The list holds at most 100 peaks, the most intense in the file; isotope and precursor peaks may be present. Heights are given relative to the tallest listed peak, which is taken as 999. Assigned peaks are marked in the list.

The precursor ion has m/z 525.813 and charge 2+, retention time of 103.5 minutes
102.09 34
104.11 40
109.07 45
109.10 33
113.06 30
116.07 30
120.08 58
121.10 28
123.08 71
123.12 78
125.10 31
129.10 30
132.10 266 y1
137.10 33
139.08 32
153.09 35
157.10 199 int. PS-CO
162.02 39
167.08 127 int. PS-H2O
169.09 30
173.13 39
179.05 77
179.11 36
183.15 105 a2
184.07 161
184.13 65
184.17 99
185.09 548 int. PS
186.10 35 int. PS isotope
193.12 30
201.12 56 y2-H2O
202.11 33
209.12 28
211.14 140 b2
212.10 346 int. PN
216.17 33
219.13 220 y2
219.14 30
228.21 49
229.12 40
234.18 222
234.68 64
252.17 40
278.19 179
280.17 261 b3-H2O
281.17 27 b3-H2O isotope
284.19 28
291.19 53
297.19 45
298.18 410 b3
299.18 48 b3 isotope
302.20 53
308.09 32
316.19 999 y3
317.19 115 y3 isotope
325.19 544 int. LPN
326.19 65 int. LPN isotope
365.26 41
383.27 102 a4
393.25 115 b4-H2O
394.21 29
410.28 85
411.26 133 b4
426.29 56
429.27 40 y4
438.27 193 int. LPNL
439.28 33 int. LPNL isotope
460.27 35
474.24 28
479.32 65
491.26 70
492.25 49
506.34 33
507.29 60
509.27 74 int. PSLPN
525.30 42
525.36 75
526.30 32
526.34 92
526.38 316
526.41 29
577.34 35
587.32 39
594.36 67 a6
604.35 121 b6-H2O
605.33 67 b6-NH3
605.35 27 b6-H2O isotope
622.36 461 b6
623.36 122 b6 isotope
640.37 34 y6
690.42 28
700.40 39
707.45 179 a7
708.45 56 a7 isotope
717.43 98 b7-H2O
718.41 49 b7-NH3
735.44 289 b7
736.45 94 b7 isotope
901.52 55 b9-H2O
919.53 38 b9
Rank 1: LPSLPNLPSL
How sure: almost certain, 98%
Not ruled out: n/a
PTMs: none
Molecular formula: C49H83N11O14
Monoisotopic mass: 1049.6121 Da
Matched intensity: 67%
Bond coverage: 7 of 9
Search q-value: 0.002
Protein match: Golgi reassembly-stacking protein 2 (Gorasp2, Q99JX3)
Protein positions: 312-321
Precursor neutral mass: 1049.611 Da
Residues whose order the peaks leave open: L1-P2, P5-N6

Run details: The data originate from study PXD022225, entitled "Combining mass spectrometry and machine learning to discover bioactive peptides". The sample is from Mus musculus. A protease was not used on the sample before the peptides were measured. Acquired with HCD fragmentation.